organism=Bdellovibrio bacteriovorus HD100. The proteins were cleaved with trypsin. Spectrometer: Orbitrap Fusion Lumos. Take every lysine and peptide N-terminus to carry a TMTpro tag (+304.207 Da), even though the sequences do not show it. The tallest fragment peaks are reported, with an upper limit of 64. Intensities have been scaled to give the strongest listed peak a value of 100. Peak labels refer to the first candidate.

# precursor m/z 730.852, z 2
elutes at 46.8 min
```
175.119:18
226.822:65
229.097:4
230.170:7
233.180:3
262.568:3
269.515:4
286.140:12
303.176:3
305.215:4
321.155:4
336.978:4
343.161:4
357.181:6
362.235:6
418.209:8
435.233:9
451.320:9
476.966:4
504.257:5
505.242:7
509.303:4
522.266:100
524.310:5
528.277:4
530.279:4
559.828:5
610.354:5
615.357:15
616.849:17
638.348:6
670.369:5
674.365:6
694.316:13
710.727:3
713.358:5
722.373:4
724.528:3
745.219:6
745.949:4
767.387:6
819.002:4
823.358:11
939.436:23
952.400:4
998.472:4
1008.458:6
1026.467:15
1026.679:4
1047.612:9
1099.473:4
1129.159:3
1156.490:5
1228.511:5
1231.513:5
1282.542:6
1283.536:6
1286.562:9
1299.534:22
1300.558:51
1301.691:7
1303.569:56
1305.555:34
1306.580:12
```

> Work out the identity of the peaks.
y1 at 175.119, intact tag at 305.215, y2-NH3 at 321.155, b1 at 362.235, y3-NH3 at 418.209, y3 at 435.233, y4-H2O at 504.257, y4-NH3 at 505.242, b2 at 509.303, y4 at 522.266, a3 at 610.354, b3 at 638.348, y6 at 694.316, b4 at 767.387, y7 at 823.358, b6 at 939.436, y8 at 952.400, a7 at 998.472, b7-H2O at 1008.458, b7 at 1026.467, y9 at 1099.473

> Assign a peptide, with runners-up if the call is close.
GFEEGDSPYR - secure, 99%

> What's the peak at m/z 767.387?
The peak at m/z 767.387 belongs to b4, i.e. the first 4 residues (GFEE), charge 1+.

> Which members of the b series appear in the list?
b1, b2, b3, b4, b6 and b7.